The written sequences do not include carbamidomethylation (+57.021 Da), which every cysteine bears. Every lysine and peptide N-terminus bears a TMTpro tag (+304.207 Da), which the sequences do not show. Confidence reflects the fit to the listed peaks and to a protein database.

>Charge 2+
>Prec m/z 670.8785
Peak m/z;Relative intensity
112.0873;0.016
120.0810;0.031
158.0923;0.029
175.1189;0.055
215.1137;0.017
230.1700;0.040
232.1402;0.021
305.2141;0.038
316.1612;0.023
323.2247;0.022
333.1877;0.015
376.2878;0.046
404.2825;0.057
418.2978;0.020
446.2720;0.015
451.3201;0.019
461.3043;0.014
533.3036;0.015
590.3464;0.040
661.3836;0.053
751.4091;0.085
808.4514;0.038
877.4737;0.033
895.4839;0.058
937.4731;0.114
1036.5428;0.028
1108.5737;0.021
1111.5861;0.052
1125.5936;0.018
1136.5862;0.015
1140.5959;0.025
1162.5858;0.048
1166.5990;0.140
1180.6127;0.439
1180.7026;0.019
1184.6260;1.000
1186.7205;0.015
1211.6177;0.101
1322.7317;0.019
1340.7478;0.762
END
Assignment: VGEAFSLTGR
Match probability: 99%
Lower-ranked matches: n/a
Elemental formula: C53[13C]7H98N14[15N]2O18; Precursor error: +0.3 ppm; Bond coverage: 9 of 9; Protein match: Titin (TTN, A0A9F5I8Y1); Position in protein: 16127-16136; Protein's organism: Python bivittatus
Marked peaks: 112.0873 = imm R-NH3 | 120.0810 = imm F | 158.0923 = y_1-NH3 | 175.1189 = y_1 | 215.1137 = y_2-NH3 | 232.1402 = y_2 | 305.2141 = cleaved tag | 316.1612 = y_3-NH3 | 333.1877 = y_3 | 376.2878 = a_1 | 404.2825 = b_1 | 446.2720 = y_4 | 461.3043 = b_2 | 533.3036 = y_5 | 590.3464 = b_3 | 661.3836 = b_4 | 751.4091 = y_7 | 808.4514 = b_5 | 877.4737 = b_6-H2O | 895.4839 = b_6 | 937.4731 = y_9 | 1340.7478 = p

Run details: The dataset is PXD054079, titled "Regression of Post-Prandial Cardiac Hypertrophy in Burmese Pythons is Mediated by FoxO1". The sample was taken from Python bivittatus. The protease used was trypsin. Source instrument: Q Exactive HF-X. Processing: isotope clusters collapsed and converted to charge 1; other peaks left as measured.